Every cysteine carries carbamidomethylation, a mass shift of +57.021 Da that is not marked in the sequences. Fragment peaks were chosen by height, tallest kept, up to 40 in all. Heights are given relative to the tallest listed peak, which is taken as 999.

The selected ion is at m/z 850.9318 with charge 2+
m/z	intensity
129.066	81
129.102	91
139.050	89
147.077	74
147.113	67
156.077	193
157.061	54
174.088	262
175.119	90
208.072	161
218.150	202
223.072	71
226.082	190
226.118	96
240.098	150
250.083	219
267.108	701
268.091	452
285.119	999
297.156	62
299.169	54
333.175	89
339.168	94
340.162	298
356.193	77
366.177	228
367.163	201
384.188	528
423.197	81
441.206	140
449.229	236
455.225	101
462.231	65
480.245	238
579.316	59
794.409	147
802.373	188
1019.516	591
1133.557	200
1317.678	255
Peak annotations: {"147.113": "y1", "218.150": "y2", "333.175": "y3", "480.245": "y4", "579.316": "y5", "794.409": "y7", "1019.516": "y9", "1133.557": "y10", "1317.678": "y12", "157.061": "b1", "285.119": "b2", "384.188": "b3", "455.225": "b4", "129.102": "y1-H2O", "462.231": "y4-H2O", "267.108": "b2-H2O", "268.091": "b2-NH3", "366.177": "b3-H2O", "367.163": "b3-NH3", "129.066": "a1", "356.193": "a3", "226.118": "int. PQ", "299.169": "int. QVA", "340.162": "int. NPQ", "441.206": "int. PQNT"}
Possible identities:
1) [Acetyl]-NQVALNPQNTVFDAK: moderate, 80%

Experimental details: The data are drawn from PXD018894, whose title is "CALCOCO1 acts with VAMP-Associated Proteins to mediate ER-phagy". This one is from Homo sapiens. Conditions of this sample: strain: Flp-In T-REx HEK293; material: cell lysate; genotype: stable expression of EGFP-CALCOCO1; treatment: bait: EGFP-CALCOCO1; extract: GFP immunoprecipitate. Digested with trypsin. The peptide ions were fragmented by HCD; the mass spectrometer was Q Exactive.